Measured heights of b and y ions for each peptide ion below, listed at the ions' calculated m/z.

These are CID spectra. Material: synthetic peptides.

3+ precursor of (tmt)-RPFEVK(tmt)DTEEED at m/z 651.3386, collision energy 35
380.221 9 b4++
386.271 9 b1
429.755 3 b5++
483.324 3 b2
521.173 56 y4
597.290 31 y8++
608.384 25 b6++
622.220 12 y5
630.393 62 b3
665.898 100 b7++
716.422 6 b8++
759.435 3 b4
780.943 16 b9++
783.872 6 y11++
845.464 19 b10++
909.986 3 b11++

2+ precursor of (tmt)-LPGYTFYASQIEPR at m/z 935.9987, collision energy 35
272.172 5 y2
343.254 22 b1
400.717 1 y7++
401.214 3 y3
440.307 2 b2
497.328 2 b3
514.298 2 y4
555.783 1 y9++
606.306 2 y10++
642.357 4 y5
660.392 15 b4
729.389 13 y6
761.440 9 b5
764.875 12 y13++
800.426 13 y7
908.508 15 b6
963.489 10 y8
1071.571 3 b7
1110.558 9 y9
1142.608 5 b8
1211.605 10 y10
1229.640 3 b9
1357.699 3 b10
1374.669 2 y11
1431.690 3 y12
1470.783 3 b11
1528.743 100 y13
1599.826 21 b12

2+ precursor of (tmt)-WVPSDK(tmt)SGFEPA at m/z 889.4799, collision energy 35
416.250 17 b1
515.318 22 b2
586.347 3 b6++
629.863 2 b7++
632.325 1 y10++
658.374 3 b8++
731.908 13 b9++
796.430 100 b10++
814.430 25 b5
844.956 7 b11++
964.530 22 y7
1079.557 2 y8
1263.642 32 y10
1362.710 8 y11
1591.852 2 b10

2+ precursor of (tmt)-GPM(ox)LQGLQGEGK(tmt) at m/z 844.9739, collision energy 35
287.192 11 b1
376.276 16 y1
384.244 2 b2
433.297 94 y2
531.280 6 b3
562.340 13 y3
619.361 71 y4
644.364 15 b4
701.882 18 y11++
747.420 34 y5
772.422 31 b5
829.444 8 b6
860.504 16 y6
917.525 100 y7
942.528 19 b7
1045.584 32 y8
1070.587 31 b8
1127.608 6 b9
1158.668 21 y9
1256.651 45 b10
1313.672 6 b11
1402.756 8 y11

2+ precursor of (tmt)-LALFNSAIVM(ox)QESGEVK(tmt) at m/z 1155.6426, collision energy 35
376.276 33 y1
414.291 11 b2
527.375 22 b3
674.444 11 b4
748.440 22 y5
761.903 22 y12++
788.487 11 b5
875.519 44 b6
946.556 44 b7
1005.541 11 y7
1059.640 100 b8
1158.708 11 b9
1251.645 33 y9
1364.729 33 y10
1433.802 11 b11
1522.798 11 y12
1562.845 22 b12
1636.841 22 y13
1783.910 11 y14
1935.010 22 b16

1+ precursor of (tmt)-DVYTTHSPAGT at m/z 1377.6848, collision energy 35
444.266 4 b2
569.268 2 y6
607.329 9 b3
708.377 11 b4
771.363 3 y8
809.424 20 b5
934.427 3 y9
946.483 34 b6
1033.495 100 y10
1130.568 2 b8
1201.605 12 b9
1258.627 16 b10

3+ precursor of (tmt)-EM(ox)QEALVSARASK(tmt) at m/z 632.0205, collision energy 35
359.213 67 b1
534.345 100 y3
566.356 67 y9++
680.858 33 b10++
694.907 67 y11++
763.349 33 b4
768.424 67 y12++
834.386 67 b5
947.471 33 b6

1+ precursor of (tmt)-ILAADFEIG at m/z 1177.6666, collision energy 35
343.254 3 b1
456.338 9 b2
527.375 13 b3
598.413 11 b4
713.440 66 b5
835.420 1 y8
860.508 24 b6
989.551 100 b7
1102.635 94 b8